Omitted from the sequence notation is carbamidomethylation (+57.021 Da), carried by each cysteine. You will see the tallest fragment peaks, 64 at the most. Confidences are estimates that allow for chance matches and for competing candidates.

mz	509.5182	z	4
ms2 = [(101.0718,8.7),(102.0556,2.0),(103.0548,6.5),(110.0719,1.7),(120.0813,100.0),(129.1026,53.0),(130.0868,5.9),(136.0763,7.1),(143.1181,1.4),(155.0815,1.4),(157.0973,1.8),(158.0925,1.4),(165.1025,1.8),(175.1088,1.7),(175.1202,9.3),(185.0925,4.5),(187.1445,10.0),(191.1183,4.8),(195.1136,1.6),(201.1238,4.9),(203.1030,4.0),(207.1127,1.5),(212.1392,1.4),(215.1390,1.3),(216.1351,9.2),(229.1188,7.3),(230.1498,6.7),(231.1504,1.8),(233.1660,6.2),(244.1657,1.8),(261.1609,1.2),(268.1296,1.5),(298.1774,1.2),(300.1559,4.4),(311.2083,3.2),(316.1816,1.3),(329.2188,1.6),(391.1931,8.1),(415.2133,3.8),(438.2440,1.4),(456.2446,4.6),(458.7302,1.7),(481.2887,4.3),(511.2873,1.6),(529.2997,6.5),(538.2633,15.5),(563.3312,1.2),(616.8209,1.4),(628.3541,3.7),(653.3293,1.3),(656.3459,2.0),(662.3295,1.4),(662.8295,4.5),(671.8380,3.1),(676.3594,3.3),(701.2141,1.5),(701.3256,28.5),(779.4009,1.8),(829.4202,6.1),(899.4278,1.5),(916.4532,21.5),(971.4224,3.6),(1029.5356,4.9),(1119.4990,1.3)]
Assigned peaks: Imm-Q (101.07); Imm-E (102.06); Imm-F (120.08); Imm-Y (136.08); y1-17 (158.09); int. TT-28 (175.11); y1 (175.12); int. TT-18 (185.09); int. TI-28 (187.14); int. IS (201.12); int. TT (203.10); b2-18 (212.14); int. TI (215.14); int. SK (216.14); int. VE (229.12); b2 (230.15); b2 iso1 (231.15); int. VEA (300.16); b3-18 (311.21); b3 (329.22); y3 (391.19); y6(2+) (415.21); y7(2+) (458.73); b5-18 (511.29); b5 (529.30); y4 (538.26); y11-17(2+) (671.84); y5 (701.33); y6 (829.42); y7-17 (899.43); y7 (916.45); y8 (1029.54)
Leading candidate: TKVEAFQTTISKYFSER
Confidence: 0.99
PTMs: none; Chemical formula: C92H143N23O29; Cleavages seen: 10 of 16; Organism: Homo sapiens; Observed mass: 2034.044 Da

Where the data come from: Source organism: Homo sapiens. Sample conditions: material: peripheral blood mononuclear cells; treatment: inflammatory stimulation; extract: cytoplasmic protein fraction; method: Q Exactive, shotgun LC-MS/MS. Protein cleavage by trypsin. For these spectra the fragmentation method was HCD.